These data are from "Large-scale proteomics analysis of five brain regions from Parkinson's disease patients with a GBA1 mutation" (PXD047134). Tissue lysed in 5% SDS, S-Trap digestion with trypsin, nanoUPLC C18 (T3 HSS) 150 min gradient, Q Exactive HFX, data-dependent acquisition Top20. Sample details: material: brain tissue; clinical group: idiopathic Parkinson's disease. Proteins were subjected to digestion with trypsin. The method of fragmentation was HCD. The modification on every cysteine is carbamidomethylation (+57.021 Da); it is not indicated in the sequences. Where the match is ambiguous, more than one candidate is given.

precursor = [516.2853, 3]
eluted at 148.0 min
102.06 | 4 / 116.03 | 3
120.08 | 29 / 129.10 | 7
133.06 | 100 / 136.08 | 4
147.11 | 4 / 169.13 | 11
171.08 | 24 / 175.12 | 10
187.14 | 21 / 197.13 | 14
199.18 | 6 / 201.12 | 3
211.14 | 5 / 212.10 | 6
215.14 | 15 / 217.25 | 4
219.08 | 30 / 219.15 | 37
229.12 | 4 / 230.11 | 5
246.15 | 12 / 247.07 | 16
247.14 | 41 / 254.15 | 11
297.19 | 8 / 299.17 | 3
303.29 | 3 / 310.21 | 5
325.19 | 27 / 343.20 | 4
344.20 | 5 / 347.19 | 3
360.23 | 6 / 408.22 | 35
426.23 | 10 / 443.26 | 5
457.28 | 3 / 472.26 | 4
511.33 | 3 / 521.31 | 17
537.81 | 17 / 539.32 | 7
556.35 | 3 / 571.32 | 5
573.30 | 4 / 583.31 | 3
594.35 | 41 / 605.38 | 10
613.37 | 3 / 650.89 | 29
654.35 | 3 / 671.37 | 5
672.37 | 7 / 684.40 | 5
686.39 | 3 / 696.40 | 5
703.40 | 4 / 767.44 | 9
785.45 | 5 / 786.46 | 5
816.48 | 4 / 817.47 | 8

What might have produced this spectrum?
DMIITRPDIGFLR (0.99)

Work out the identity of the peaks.
175.12 y1; 605.38 y5; 537.81 y9²⁺; 594.35 y10²⁺; 650.89 y11²⁺; 247.07 b2; 219.08 a2; 120.08 immonium F

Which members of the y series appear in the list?
y1, y5, y9, y10 and y11.

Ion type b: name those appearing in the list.
b2.

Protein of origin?
Clavesin-1 (CLVS1, Q8IUQ0), residues 58 to 70.

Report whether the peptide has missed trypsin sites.
No.